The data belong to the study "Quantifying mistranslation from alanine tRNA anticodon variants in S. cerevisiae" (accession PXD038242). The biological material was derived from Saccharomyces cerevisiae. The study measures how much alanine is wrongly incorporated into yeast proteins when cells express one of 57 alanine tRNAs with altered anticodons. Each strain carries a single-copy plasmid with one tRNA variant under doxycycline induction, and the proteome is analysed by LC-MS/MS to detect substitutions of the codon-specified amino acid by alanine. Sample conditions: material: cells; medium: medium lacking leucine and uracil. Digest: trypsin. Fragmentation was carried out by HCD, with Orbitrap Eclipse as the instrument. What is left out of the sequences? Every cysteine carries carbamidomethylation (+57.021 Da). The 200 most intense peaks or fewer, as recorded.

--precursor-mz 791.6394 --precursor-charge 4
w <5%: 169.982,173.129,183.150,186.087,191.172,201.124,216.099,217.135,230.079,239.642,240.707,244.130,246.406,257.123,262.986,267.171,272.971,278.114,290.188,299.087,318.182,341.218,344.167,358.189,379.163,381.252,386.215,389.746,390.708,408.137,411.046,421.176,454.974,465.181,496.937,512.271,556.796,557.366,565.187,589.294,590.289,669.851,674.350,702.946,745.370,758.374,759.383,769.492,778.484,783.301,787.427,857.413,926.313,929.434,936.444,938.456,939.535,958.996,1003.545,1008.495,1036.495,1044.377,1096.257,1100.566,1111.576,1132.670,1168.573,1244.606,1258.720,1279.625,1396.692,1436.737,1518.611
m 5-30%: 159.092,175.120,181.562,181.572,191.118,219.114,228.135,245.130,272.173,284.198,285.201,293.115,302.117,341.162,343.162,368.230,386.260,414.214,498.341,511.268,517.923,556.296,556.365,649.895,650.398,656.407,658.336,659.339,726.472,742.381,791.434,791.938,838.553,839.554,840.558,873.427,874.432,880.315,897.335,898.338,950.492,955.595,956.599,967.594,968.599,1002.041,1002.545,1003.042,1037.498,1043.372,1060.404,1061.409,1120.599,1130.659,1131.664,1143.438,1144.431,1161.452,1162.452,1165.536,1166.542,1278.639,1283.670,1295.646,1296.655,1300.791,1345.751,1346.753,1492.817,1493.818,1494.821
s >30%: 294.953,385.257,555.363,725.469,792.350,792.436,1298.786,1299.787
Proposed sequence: AFGDYNDNYTPGWK[+42.0106]FSQYELK[+42.0106]GIPIR
Chance of being right: 0.90
Other candidates: nothing close
Modifications: acetylation on K14 and acetylation on K21 | Mass error: +6.3 ppm | Matched intensity: 49% | Protein: Putative proline--tRNA ligase YHR020W (YHR020W, P38708) | Position in protein: 513-538 | Neutral mass: 3162.528 Da | Residues whose order the peaks leave open: A1-F2, G3-D7, P11-K14, P24-I25
Interpreted peaks: 159.092 = imm W; 175.120 = y1; 191.118 = a2; 216.099 = int. SQ; 219.114 = b2; 228.135 = int. K[+42.0106]G; 230.079 = int. ND; 278.114 = int. YN; 284.198 = int. LK[+42.0106]; 285.201 = int. LK[+42.0106] 13C; 290.188 = int. K[+42.0106]F-CO; 293.115 = int. YE; 318.182 = int. K[+42.0106]F; 341.162 = int. PGW; 341.218 = int. LK[+42.0106]G; 368.230 = y3-NH3; 379.163 = int. NYT; 381.252 = int. GIPI; 385.257 = y3; 386.260 = y3 13C; 414.214 = int. GWK[+42.0106]; 421.176 = int. QYE; 498.341 = y4; 511.268 = int. PGWK[+42.0106]; 512.271 = int. PGWK[+42.0106] 13C; 555.363 = y5; 556.365 = y5 13C; 557.366 = y5 13C2; 658.336 = int. PGWK[+42.0106]F; 659.339 = int. PGWK[+42.0106]F 13C; 725.469 = y6; 726.472 = y6 13C; 745.370 = int. PGWK[+42.0106]FS; 783.301 = b7; 838.553 = y7; 839.554 = y7 13C; 840.558 = y7 13C2; 880.315 = b8-NH3; 897.335 = b8; 898.338 = b8 13C; 967.594 = y8; 968.599 = y8 13C; 1002.041 = y16^2; 1002.545 = y16^2 13C; 1003.042 = y16^2 13C2; 1003.545 = y16^2 13C3; 1043.372 = b9-NH3; 1044.377 = b9-NH3 13C; 1060.404 = b9; 1061.409 = b9 13C; 1130.659 = y9; 1131.664 = y9 13C; 1132.670 = y9 13C2; 1143.438 = b10-H2O; 1144.431 = b10-NH3; 1161.452 = b10; 1162.452 = b10 13C; 1258.720 = y10; 1296.655 = y21-H2O^2; 1345.751 = y11; 1346.753 = y11 13C; 1492.817 = y12; 1493.818 = y12 13C; 1494.821 = y12 13C2